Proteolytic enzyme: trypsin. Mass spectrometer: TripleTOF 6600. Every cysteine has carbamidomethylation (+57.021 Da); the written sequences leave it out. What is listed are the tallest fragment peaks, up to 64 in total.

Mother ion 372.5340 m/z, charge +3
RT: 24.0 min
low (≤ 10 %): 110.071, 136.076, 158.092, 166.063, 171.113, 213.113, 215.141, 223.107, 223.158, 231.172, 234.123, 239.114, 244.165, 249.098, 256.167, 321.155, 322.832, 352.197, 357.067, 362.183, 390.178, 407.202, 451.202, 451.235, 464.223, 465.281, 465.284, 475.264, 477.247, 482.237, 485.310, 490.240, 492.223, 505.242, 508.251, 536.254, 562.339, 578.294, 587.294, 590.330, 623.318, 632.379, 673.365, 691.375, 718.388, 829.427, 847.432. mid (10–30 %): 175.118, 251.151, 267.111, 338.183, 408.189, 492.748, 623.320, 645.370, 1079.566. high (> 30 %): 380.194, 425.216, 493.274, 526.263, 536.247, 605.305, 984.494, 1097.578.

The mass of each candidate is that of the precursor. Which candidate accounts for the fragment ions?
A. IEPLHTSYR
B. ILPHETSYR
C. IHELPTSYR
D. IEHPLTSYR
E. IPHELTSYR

IHELPTSYR, listed as C. Matches among the b and y ions: 7 for A, 7 for B, 11 for C, 9 for D and 8 for E.

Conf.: near certain
Explained peaks: 110.071 immonium H; 136.076 immonium Y; 158.092 y1-NH3; 175.118 y1; 213.113 y3++; 223.158 a2; 239.114 int. HE-CO; 249.098 int. HE-H2O; 251.151 b2; 267.111 int. HE; 321.155 y2-NH3; 338.183 y2; 352.197 a3; 362.183 b3-H2O; 380.194 b3; 407.202 y3-H2O; 408.189 y3-NH3; 425.216 y3; 465.284 a4; 475.264 b4-H2O; 477.247 int. HELP; 492.748 y8-H2O++; 493.274 b4; 508.251 y4-H2O; 526.263 y4; 562.339 a5; 590.330 b5; 605.305 y5-H2O; 623.318 y5; 673.365 b6-H2O; 691.375 b6; 718.388 y6-H2O; 847.432 y7-H2O; 984.494 y8-H2O